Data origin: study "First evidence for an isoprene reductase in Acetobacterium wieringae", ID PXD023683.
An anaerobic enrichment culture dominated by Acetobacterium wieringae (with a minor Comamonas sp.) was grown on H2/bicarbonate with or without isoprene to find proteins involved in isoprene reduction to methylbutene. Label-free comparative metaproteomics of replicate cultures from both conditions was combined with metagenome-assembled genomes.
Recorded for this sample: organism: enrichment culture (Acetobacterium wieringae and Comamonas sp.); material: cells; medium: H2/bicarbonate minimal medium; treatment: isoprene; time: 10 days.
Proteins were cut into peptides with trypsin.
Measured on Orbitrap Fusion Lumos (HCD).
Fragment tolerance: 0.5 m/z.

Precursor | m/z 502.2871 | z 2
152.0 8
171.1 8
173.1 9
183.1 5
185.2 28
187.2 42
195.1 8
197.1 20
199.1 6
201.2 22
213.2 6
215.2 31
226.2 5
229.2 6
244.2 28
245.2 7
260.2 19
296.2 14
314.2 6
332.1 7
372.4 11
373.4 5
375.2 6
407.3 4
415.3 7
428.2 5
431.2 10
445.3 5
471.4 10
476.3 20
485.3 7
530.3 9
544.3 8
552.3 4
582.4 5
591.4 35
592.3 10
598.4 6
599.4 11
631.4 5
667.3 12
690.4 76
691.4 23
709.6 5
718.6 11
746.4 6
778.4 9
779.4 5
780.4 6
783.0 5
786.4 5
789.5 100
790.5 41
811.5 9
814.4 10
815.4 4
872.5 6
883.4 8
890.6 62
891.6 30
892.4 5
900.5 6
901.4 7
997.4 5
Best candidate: ITVVDTDLK
Confidence in the match: 0.99
Alternative assignments: -
Modifications: none
Formula: C44H78N10O16
Intensity explained: 59%
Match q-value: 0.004
Order not fixed by the main ion series: L8-K9
Fragment annotation: 187.2 a2 | 197.1 b2-H2O | 215.2 b2 | 260.2 y2 | 296.2 b3-H2O | 314.2 b3 | 375.2 y3 | 476.3 y4 | 591.4 y5 | 592.3 y5 13C | 690.4 y6 | 691.4 y6 13C | 789.5 y7 | 790.5 y7 13C | 872.5 y8-H2O | 890.6 y8 | 891.6 y8 13C